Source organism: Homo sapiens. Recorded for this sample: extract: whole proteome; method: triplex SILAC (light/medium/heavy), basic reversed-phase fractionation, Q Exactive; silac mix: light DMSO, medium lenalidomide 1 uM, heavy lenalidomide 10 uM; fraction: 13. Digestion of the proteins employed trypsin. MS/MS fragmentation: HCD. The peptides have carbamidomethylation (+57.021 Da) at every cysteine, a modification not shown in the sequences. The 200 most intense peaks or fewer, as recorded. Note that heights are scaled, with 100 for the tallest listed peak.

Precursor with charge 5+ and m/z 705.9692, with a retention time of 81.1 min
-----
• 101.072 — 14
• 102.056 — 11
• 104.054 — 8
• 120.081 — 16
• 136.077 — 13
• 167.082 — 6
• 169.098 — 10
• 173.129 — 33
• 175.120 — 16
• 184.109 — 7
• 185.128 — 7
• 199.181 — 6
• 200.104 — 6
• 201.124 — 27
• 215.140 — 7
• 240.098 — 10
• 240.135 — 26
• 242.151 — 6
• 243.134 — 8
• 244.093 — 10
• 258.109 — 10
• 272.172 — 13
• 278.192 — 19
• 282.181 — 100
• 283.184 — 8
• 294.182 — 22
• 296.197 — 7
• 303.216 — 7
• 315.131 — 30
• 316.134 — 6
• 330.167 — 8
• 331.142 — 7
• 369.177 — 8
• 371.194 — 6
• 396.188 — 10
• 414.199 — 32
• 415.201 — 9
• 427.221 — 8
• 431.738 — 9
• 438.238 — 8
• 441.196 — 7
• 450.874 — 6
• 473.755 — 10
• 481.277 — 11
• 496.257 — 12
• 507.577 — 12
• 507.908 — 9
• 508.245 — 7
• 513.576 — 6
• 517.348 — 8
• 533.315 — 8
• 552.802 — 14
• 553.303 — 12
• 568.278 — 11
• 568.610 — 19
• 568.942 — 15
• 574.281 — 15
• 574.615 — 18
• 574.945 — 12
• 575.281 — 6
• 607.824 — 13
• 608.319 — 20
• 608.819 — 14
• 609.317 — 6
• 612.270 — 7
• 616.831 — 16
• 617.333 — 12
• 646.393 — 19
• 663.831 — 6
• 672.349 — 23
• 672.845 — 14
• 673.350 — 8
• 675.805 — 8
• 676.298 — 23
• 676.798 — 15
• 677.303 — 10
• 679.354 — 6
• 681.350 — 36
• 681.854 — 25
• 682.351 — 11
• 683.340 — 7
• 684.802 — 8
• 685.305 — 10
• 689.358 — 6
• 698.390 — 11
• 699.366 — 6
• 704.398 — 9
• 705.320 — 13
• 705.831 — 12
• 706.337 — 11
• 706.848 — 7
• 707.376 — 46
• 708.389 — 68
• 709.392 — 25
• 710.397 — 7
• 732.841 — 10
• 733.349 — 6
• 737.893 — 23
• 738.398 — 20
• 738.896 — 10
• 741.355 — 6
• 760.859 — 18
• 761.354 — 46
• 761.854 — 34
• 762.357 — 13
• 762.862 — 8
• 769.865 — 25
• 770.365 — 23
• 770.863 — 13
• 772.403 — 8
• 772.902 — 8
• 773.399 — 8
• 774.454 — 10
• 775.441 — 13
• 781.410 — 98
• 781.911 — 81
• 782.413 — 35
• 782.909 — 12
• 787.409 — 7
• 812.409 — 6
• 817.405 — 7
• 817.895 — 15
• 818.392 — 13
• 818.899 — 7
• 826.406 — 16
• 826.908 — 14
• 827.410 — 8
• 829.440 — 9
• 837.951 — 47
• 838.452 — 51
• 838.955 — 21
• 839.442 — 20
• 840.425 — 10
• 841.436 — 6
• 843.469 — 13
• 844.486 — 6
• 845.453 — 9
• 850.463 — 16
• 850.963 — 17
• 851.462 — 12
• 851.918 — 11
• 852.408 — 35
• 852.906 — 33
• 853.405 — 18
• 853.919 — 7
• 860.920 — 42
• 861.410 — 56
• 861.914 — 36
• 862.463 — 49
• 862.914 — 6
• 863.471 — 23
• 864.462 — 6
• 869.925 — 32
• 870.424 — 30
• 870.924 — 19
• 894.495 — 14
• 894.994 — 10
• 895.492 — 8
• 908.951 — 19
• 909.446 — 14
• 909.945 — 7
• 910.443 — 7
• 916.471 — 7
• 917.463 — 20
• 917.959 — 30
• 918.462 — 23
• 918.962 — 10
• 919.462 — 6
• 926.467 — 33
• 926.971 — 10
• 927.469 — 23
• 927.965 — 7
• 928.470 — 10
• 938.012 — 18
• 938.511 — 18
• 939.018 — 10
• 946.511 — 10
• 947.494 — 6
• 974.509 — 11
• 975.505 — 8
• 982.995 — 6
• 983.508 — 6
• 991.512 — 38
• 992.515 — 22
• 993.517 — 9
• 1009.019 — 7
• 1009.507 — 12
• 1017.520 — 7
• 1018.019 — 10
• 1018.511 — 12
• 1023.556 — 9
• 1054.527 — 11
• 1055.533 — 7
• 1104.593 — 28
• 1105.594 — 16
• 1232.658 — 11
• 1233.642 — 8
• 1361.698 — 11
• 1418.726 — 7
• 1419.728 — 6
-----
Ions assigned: 175.120 = y1 +R; 303.216 = y2 +K; 517.348 = y4 +TL; 646.393 = y5 +E; 775.441 = y6 +E; 862.463 = y7 +S; 431.738 = y7^2; 991.512 = y8 +E; 496.257 = y8^2; 1104.593 = y9 +L; 552.802 = y9^2; 1232.658 = y10 +Q; 616.831 = y10^2; 1361.698 = y11 +E; 681.350 = y11^2; 737.893 = y12^2 +L; 781.410 = y13^2 +S; 837.951 = y14^2 +L; 894.495 = y15^2 +L; 938.012 = y16^2 +S; 331.142 = b3 +QMA; 741.355 = b12^2; 769.865 = b13^2 +G; 513.576 = b13^3; 826.406 = b14^2 +L; 869.925 = b15^2 +S; 926.467 = b16^2 +L; 607.824 = y10-18^2; 608.319 = y10-17^2; 672.349 = y11-18^2; 772.403 = y13-18^2; 829.440 = y14-17^2; 441.196 = b4-18; 612.270 = b10-17^2; 675.805 = b11-18^2; 676.298 = b11-17^2; 732.841 = b12-17^2; 760.859 = b13-18^2; 761.354 = b13-17^2; 817.405 = b14-18^2; 817.895 = b14-17^2; 860.920 = b15-18^2; 861.410 = b15-17^2; 917.463 = b16-18^2; 917.959 = b16-17^2; 1017.520 = b18-18^2; 1018.019 = b18-17^2; 101.072 = a1; 173.129 = internal LS-28; 200.104 = internal AQ; 201.124 = internal LS; 215.140 = internal TL; 240.098 = internal EQ-18; 242.151 = internal QL; 243.134 = internal LE; 244.093 = internal DQ; 258.109 = internal EQ; 330.167 = internal SLE; 371.194 = internal LEQ; 414.199 = internal DQLG; 102.056 = imm(E); 104.054 = imm(M); 120.081 = imm(F); 415.201 = internal DQLG+i; 553.303 = y9^2+i; 608.819 = y10-17^2+i; 609.317 = y10-17^2+2i; 617.333 = y10^2+i; 672.845 = y11-18^2+i; 673.350 = y11-18^2+2i; 676.798 = b11-17^2+i; 677.303 = b11-17^2+2i; 681.854 = y11^2+i; 682.351 = y11^2+2i; 733.349 = b12-17^2+i; 738.398 = y12^2+i; 738.896 = y12^2+2i; 761.854 = b13-17^2+i; 762.357 = b13-17^2+2i; 762.862 = b13-17^2+3i; 770.365 = b13^2+i; 770.863 = b13^2+2i; 772.902 = y13-18^2+i; 773.399 = y13-18^2+2i; 781.911 = y13^2+i; 782.413 = y13^2+2i; 782.909 = y13^2+3i; 818.392 = b14-17^2+i; 818.899 = b14-17^2+2i; 826.908 = b14^2+i; 827.410 = b14^2+2i; 838.452 = y14^2+i; 838.955 = y14^2+2i; 861.914 = b15-17^2+i; 863.471 = y7+i; 870.424 = b15^2+i; 870.924 = b15^2+2i; 894.994 = y15^2+i; 895.492 = y15^2+2i; 918.462 = b16-17^2+i; 918.962 = b16-17^2+2i; 919.462 = b16-17^2+3i; 926.971 = b16^2+i; 938.511 = y16^2+i; 939.018 = y16^2+2i; 992.515 = y8+i; 993.517 = y8+2i; 1018.511 = b18-17^2+i; 1105.594 = y9+i
Candidate: QMAQPFHREDQLGLSLLSLEQLESEETLKR (0.99)
PTMs: none | Calculated mass: 3524.7933 Da | Cleavages seen: 18 of 29 | Neutral mass: 3524.810 Da | Order not shown by the fragments: Q1-A3, Q4-L12, T27-L28